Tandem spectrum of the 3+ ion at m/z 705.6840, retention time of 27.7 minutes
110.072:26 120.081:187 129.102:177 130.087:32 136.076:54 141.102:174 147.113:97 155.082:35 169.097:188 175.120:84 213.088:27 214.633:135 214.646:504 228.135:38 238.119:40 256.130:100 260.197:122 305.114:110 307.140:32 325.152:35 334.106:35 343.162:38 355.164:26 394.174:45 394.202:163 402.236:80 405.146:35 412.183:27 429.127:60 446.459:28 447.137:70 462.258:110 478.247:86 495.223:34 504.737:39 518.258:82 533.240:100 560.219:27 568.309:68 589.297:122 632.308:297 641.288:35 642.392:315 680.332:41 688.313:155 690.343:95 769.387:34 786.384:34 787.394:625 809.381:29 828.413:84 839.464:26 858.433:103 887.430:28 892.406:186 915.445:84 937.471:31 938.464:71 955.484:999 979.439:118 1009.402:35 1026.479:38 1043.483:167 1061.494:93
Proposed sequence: VKDM[Oxidation]AAPGTSSVPAPTAGNAEK, 0.99
Modifications: oxidation on M4
Molecular formula: C88H147N25O33S
Calculated monoisotopic mass: 2114.0314 Da
Share of listed intensity explained: 56%
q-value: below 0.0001
Protein: Probable ATP-dependent RNA helicase DDX46 (DDX46, Q7L014)
Residues: 827-848
Protein's organism: Homo sapiens
Residues whose order the peaks leave open: V1-A6, P7-G8, G18-E21
Fragment assignments: y1 +K 147.113; y5 518.258; y6 +A 589.297; y7 +T 690.343; y8 +P 787.394; y8++ 394.202; y9 +A 858.433; y10 +P 955.484; y10++ 478.247; b6 632.308; b8 +PG 786.384; b9 +T 887.430; b11 +SS 1061.494; y1-H2O 129.102; y1-NH3 130.087; y8-H2O 769.387; y10-H2O 937.471; y10-NH3 938.464; b6-CH4SO 568.309; b11-H2O 1043.483; internal-AP-CO 141.102; internal-PG 155.082; internal-AP 169.097; internal-PGT-H2O 238.119; internal-PGT 256.130; internal-DM[Oxidation]A 334.106; internal-PGTS 343.162; internal-DM[Oxidation]AA 405.146

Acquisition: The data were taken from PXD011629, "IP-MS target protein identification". Sample conditions: material: SDS-PAGE gel band of immunoprecipitate; treatment: immunoprecipitation with monoclonal antibody; extract: antibody pull-down, in-gel digest. The digestion used trypsin. Fragmented using HCD.